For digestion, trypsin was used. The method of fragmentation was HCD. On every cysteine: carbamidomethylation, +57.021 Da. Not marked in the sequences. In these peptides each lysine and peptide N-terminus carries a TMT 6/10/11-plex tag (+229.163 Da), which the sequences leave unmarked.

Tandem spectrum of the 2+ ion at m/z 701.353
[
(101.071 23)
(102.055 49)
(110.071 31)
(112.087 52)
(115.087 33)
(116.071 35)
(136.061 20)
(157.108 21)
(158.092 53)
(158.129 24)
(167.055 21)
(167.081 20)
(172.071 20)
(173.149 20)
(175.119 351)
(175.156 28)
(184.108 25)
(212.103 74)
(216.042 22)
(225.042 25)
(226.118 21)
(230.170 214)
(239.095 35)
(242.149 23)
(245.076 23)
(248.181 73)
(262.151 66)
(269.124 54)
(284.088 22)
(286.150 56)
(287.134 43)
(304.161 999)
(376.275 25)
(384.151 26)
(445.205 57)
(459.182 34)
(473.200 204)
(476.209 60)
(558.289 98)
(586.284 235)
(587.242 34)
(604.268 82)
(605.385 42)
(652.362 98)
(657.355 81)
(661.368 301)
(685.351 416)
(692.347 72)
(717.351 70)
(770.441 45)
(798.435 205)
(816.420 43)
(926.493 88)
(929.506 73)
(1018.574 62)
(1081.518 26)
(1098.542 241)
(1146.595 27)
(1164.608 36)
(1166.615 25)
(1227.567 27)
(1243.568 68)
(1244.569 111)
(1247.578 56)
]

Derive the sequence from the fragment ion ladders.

Precursor m/z = 701.353, charge = 2+, neutral mass = 1400.691 Da.

From a start of water plus a proton (19.018), the y ions read from the C-terminal end:
y1 175.119: +156.101 = R
y2 304.161: +129.042 = E
y4 476.209: +172.048 = a gap that could be D + G
y5 604.268: +128.059 = Q
y6 717.351: +113.083 = L/I
y7 816.420: +99.069 = V
y8 929.506: +113.086 = L/I
Between the last y ion and the whole peptide (MH+): 472.19 = Y(+79.97) with the terminal +229.16

Start at 1.007 (a proton) and follow the b series from the N-terminus:
b1 473.200: +472.193 = Y(+79.97) with the terminal +229.16
b2 586.284: +113.084 = L/I
b3 685.351: +99.067 = V
b4 798.435: +113.084 = L/I
b5 926.493: +128.058 = Q
b7 1098.542: +172.049 = a gap that could be D + G
Going from the last b ion to the whole peptide (MH+ minus water): 285.15 = a gap that could be E + R, or V + W

Sequence with mass gaps: Y[Phospho]LVLQ<gap 172.049>ER. Each L may be isoleucine.

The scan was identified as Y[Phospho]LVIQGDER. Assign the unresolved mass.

Gap 172.049 -> GD (172.048)
The whole peptide comes to 1400.690 Da, against 1400.691 measured.

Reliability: very strong
Peak assignments: y1+ 175.119; y2+ 304.161; y4+ 476.209; y5+ 604.268; y6+ 717.351; y7+ 816.420; y8+ 929.506; b1+ 473.200; b2+ 586.284; b3+ 685.351; b4+ 798.435; b5+ 926.493; b7+ 1098.542; y1-H2O+ 157.108; y1-NH3+ 158.092; y2-H2O+ 286.150; y2-NH3+ 287.134; y4-NH3+ 459.182; y5-NH3+ 587.242; b7-NH3+ 1081.518; a1+ 445.205; a2+ 558.289; a3+ 657.355; a4+ 770.441; p-H3PO4++ 652.362; p-H2O++ 692.347; int. IQ 242.149; int. DE 245.076; imm(Q) 101.071; imm(E) 102.055; imm(R-NH3) 112.087; imm(Y(ph)) 216.042; cleaved tag 230.170